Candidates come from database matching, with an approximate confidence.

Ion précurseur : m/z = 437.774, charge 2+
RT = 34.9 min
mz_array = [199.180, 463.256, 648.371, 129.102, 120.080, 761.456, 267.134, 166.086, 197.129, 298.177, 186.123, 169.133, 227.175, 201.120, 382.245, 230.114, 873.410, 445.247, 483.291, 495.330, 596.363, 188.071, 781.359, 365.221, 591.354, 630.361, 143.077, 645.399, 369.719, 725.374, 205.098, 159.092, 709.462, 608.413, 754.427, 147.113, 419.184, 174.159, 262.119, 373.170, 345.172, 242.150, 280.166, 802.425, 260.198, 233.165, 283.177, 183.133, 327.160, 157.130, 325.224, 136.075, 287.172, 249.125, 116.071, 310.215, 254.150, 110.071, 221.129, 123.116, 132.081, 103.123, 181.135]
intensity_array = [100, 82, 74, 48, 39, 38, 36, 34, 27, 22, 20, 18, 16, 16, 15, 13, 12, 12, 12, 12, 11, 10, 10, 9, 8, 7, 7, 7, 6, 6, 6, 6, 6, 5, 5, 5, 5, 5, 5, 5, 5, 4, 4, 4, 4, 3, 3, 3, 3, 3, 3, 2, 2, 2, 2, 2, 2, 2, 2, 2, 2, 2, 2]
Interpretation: LLGKPVTF (0.99)
Theoretical neutral mass: 873.5324 Da
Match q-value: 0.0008
Precursor neutral mass: 873.533 Da
Peptide ends: one end was not made by the enzyme
Fragment matches:
mz,ion
199.180,a2
463.256,y4
648.371,y6
120.080,imm. F
761.456,y7
267.134,y2
166.086,y1
197.129,internal-PV
298.177,internal-PVT
186.123,internal-GK
169.133,internal-PV-CO
227.175,b2
382.245,internal-GKPV
445.247,y4-H2O
591.354,y5
630.361,y6-H2O
709.462,b7
608.413,b6
280.166,internal-PVT-H2O
283.177,internal-GKP
325.224,internal-KPV
287.172,y5-H2O^2
249.125,y2-H2O

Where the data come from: The sample was digested using trypsin.